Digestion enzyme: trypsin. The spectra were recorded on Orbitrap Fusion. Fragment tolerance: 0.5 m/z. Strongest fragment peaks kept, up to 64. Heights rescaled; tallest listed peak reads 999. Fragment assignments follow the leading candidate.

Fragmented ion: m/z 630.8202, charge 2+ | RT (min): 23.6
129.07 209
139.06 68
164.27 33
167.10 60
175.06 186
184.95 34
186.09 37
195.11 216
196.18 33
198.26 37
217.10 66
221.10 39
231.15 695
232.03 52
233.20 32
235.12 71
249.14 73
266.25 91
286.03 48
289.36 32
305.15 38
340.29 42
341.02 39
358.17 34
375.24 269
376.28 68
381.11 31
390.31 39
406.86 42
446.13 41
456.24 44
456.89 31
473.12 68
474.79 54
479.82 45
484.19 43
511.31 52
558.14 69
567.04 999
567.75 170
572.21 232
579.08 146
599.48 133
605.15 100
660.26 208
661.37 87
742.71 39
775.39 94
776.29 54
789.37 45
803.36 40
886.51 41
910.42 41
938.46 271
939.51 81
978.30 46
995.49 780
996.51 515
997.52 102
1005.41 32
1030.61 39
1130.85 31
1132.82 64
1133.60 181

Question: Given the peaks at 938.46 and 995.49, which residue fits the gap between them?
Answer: The separation is 57.03, consistent with glycine (G) at residue mass 57.02.

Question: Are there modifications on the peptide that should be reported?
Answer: Negative.

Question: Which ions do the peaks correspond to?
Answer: 175.06 is y1 +R, 375.24 is y3 +SI, 660.26 is y6 +AVD, 775.39 is y7 +D, 938.46 is y8 +Y, 995.49 is y9 +G, 567.04 is y10^2 +H, 266.25 is b2 +KH, 886.51 is b8, 358.17 is y3-NH3, 572.21 is y5-NH3, 249.14 is b2-NH3, 305.15 is b3-H2O, 376.28 is y3 isotope, 661.37 is y6 isotope, 776.29 is y7 isotope, 939.51 is y8 isotope, 996.51 is y9 isotope

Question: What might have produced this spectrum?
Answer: KHGYDAVDSIR, very strong, 99%